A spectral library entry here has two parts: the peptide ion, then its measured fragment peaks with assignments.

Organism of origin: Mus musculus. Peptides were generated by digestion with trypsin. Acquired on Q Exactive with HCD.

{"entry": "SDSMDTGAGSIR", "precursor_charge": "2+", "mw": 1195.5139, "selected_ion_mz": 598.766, "peakList": [[84.045,4.6],[84.081,3.8],[86.097,18.3,"imm L/I"],[86.263,2.5],[86.268,4.1],[87.056,4.3],[88.039,5.7,"imm D"],[92.168,4.1],[101.071,5.6,"internal-GA-CO"],[102.055,3.8],[104.053,21.5,"imm M"],[110.072,4.8],[112.087,2.6,"imm R-NH3"],[115.050,7.5],[116.071,2.7],[120.081,3.4],[129.066,2.5,"internal-GA"],[129.102,9.9],[131.082,8.1,"internal-TG-CO"],[136.076,31.2],[143.082,21.3],[147.112,3.0],[157.061,32.3],[157.109,3.3,"y_1-H2O"],[157.133,8.0],[158.093,5.6,"y_1-NH3"],[159.077,2.7,"internal-TG"],[171.078,2.9],[173.093,2.7],[175.071,30.0,"a_2"],[175.119,41.7,"y_1"],[185.129,5.7],[187.072,2.4],[189.088,2.4,"internal-DT-CO"],[191.085,28.8,"internal-SM-CO"],[192.103,5.5],[201.124,2.7,"internal-SI"],[203.047,2.9],[203.066,83.6,"b_2"],[203.103,16.6],[217.082,9.0,"internal-DT"],[219.080,16.8,"internal-SM"],[230.114,3.1,"internal-TGA"],[231.098,17.3],[237.122,5.6],[241.084,2.8],[244.094,4.0],[245.076,2.7],[247.075,6.0,"internal-MD"],[247.108,3.7],[249.159,6.8],[254.078,3.1],[262.104,5.2,"a_3"],[265.119,2.9],[271.105,4.6],[271.179,2.7,"y_2-NH3"],[272.088,40.4,"b_3-H2O"],[277.155,2.7],[283.170,2.2],[287.135,2.8,"internal-TGAG"],[288.203,12.9,"y_2"],[290.098,69.7,"b_3"],[304.162,8.5],[316.094,5.5,"internal-DSM-H2O"],[322.183,2.2,"y_7-H2O++"],[327.130,19.0],[334.107,16.4,"internal-DSM"],[345.140,6.8,"internal-DTGA"],[353.184,3.4],[372.227,3.4],[375.136,3.2],[375.238,5.1,"y_3"],[379.692,6.5,"y_8-H2O++"],[394.163,5.2],[403.130,5.3,"b_4-H2O"],[415.234,2.6,"y_4-NH3"],[432.257,28.6,"y_4"],[435.158,2.5,"internal-SMDT"],[488.733,5.1,"y_10-H2O++"],[503.294,16.1,"y_5"],[518.161,3.8],[536.169,4.3,"b_5"],[560.228,2.4],[560.316,63.1,"y_6"],[643.352,3.2,"y_7-H2O"],[661.364,76.5,"y_7"],[691.304,14.5],[758.380,16.0,"y_8-H2O"],[765.909,2.2],[776.391,100.0,"y_8"],[776.539,2.6],[804.384,7.0],[841.356,2.8],[889.430,4.2],[907.430,22.4,"y_9"],[919.397,2.6],[967.449,12.1],[976.451,5.3,"y_10-H2O"],[994.462,27.6,"y_10"],[1010.442,3.3]]}
Est. probability: 0.99